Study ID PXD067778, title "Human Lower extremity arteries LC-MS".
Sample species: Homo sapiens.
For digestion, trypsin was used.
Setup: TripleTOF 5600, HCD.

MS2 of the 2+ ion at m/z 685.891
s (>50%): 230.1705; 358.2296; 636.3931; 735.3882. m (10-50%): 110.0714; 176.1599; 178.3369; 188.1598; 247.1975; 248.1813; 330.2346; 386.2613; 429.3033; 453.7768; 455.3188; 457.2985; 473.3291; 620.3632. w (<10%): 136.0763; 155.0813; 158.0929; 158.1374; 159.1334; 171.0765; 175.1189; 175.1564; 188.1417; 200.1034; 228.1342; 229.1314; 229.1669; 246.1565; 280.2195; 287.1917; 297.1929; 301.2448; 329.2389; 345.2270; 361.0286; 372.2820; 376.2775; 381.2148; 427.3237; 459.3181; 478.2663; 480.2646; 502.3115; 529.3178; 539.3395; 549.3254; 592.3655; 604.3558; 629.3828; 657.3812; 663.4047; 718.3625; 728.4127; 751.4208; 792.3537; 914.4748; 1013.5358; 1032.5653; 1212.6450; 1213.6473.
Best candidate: [TMT6plex]-QVYDPK[TMT6plex]Y [fairly high, 95%]
Theoretical neutral mass: 1369.7647 Da
Explained intensity: 59%
Backbone bonds with an ion: 5 of 6
Cleavage: one end was not made by the enzyme
Peaks accounted for:
Y immonium	136.08
tag ion	230.17
a1	330.23
b1	358.23
int PK[TMT6plex]-28	427.32
a2	429.30
int PK[TMT6plex]	455.32
b2	457.30
y2	539.34
a3	592.37
b3	620.36
y3	636.39
b4-17	718.36
b4	735.39
y4	751.42